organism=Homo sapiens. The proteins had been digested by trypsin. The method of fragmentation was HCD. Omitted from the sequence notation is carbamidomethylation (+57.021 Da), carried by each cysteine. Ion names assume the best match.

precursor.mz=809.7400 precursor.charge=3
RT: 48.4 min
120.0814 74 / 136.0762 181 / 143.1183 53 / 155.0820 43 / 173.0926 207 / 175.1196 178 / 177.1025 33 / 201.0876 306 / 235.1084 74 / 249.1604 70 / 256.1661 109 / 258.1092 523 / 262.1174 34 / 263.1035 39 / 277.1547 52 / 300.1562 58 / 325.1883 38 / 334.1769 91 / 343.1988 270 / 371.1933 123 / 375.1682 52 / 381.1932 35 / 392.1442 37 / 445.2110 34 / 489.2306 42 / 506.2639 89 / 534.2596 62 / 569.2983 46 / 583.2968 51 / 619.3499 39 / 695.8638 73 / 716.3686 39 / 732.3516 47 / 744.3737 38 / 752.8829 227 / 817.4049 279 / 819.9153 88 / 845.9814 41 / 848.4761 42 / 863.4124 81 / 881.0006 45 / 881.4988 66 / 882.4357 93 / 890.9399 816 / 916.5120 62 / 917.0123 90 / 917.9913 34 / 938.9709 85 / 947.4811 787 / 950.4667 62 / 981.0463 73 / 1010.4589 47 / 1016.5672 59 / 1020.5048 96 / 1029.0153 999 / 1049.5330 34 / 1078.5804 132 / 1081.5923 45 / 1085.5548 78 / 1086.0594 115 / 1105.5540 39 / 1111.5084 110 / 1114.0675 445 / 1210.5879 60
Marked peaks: imm F 120.08, imm Y 136.08, a2 173.09, y1 175.12, b2 201.09, SF internal 235.11, LY-CO internal 249.16, b3 258.11, LY internal 277.15, EGL internal 300.16, GLY internal 334.18, a4 343.20, b4 371.19, a5 506.26, b5 534.26, y4 569.30, y11++ 695.86, y5 716.37, y12-NH3++ 744.37, y12++ 752.88, y13++ 817.40, y14++ 890.94, y15-NH3++ 938.97, y15++ 947.48, y7 950.47, y16-NH3++ 1020.50, y16++ 1029.02, y8 1049.53, y17++ 1085.55, y17++ M+1 1086.06, y18-NH3++ 1105.55, y18++ 1114.07
Call: AEGLYLFENGQRVSFFAWHR
Assignment confidence: confident
Other contenders: none close
Protein: C-type lectin domain family 11 member A (CLEC11A, Q9Y240)
Protein positions: 247-266
Species: Homo sapiens
Neutral mass: 2426.198 Da
Order taken from the database: A1-E2, G10-R12, S14-F15, A17-H19